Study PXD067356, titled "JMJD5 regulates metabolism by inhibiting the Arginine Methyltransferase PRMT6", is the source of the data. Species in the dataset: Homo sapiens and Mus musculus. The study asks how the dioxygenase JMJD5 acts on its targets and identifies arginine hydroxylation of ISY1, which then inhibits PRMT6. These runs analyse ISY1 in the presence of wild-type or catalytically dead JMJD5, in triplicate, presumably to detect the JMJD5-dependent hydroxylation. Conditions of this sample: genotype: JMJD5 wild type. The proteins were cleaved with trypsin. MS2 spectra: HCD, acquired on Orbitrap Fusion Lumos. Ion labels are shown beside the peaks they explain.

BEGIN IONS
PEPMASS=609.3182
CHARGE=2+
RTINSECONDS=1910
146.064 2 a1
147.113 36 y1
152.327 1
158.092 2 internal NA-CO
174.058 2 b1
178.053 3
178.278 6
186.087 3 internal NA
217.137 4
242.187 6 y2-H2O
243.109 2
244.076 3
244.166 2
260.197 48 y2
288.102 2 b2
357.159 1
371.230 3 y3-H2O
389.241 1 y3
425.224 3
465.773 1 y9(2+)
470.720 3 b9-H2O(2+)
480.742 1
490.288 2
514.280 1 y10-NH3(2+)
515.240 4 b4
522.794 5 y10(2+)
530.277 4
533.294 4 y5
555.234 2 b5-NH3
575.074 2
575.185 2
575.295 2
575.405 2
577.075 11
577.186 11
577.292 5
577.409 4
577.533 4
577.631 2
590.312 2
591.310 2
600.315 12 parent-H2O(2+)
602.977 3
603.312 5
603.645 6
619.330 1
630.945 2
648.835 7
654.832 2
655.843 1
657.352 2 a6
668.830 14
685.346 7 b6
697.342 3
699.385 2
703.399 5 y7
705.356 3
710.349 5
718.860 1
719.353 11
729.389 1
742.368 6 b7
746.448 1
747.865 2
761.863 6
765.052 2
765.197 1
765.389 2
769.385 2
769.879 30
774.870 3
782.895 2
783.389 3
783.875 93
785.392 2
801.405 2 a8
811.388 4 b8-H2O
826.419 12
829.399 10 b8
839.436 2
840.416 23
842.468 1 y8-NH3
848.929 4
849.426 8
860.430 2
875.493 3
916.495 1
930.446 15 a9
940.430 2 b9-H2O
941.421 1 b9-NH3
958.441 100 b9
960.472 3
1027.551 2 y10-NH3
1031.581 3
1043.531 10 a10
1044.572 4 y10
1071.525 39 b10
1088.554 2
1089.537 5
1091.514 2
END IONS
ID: (+42.01)-MNARGLGSELK, 0.99
Mods: acetylation on the N-terminus; Molecular formula: C50H88N16O17S; Calculated mass: 1216.6234 Da; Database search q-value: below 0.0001; Order taken from the database: A3-R4, G5-L6